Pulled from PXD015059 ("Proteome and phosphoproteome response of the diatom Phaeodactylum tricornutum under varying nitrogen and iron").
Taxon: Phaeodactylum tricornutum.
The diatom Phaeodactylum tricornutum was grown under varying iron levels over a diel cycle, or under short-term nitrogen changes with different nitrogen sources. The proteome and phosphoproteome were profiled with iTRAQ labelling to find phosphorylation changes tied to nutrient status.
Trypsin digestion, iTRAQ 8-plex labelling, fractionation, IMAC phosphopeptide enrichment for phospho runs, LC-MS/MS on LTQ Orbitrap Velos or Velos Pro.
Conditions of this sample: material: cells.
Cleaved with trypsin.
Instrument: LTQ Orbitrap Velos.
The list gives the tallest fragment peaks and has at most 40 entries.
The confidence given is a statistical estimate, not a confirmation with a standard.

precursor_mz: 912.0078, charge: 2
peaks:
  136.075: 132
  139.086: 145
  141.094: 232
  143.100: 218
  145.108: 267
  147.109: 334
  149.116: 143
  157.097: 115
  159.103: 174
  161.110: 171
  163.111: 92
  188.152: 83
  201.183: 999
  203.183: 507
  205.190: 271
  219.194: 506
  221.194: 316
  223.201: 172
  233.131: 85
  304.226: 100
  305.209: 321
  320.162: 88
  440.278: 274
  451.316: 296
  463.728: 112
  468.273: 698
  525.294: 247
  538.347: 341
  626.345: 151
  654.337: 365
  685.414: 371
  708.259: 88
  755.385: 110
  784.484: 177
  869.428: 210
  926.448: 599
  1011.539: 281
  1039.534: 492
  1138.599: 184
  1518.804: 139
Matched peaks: Imm-Y (136.08), tag ion (305.21), a1 (440.28), y1 (451.32), b1 (468.27), b2 (525.29), y2 (538.35), a3 (626.35), b3 (654.34), y3 (685.41), b4 (755.39), y4 (784.48), b5 (869.43), b6 (926.45), a7 (1011.54), b7 (1039.53), b8 (1138.60)
ID: (itraq8)-YGETNGLVFSK(itraq8)
Assignment confidence: 0.99
Modified residues: an iTRAQ 8-plex tag on the N-terminus and an iTRAQ 8-plex tag on K11
Theoretical neutral mass: 1822.0086 Da
Matched intensity: 49%
Cleavages seen: 10 of 10
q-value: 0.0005
Source protein: Photosystem II reaction center Psb28 protein (psb28, A0T0H5)
Observed mass: 1822.001 Da